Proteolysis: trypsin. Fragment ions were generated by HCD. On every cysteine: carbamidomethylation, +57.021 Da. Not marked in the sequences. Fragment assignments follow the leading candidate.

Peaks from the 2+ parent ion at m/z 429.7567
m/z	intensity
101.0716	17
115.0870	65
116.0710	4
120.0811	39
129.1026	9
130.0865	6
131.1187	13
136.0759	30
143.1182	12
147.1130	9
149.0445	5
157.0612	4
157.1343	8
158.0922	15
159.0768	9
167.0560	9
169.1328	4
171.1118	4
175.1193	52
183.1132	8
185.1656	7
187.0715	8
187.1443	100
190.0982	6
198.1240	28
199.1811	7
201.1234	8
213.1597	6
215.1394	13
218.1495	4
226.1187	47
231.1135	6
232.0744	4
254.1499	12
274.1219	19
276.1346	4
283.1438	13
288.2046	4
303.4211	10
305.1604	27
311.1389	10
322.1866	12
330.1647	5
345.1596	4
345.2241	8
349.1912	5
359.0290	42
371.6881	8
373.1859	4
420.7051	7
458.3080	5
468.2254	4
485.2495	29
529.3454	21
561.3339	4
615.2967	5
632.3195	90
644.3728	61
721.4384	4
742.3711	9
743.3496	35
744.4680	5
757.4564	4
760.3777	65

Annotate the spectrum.
y1 +R at 175.1193; y2 +L at 288.2046; y3 +G at 345.2241; y4 +L at 458.3080; y5 +A at 529.3454; y6 +D at 644.3728; y7 +L at 757.4564; b2 +TL at 215.1394; b3 +D at 330.1647; y1-NH3 at 158.0922; a2 at 187.1443

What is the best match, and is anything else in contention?
1. TLDALGLR 0.99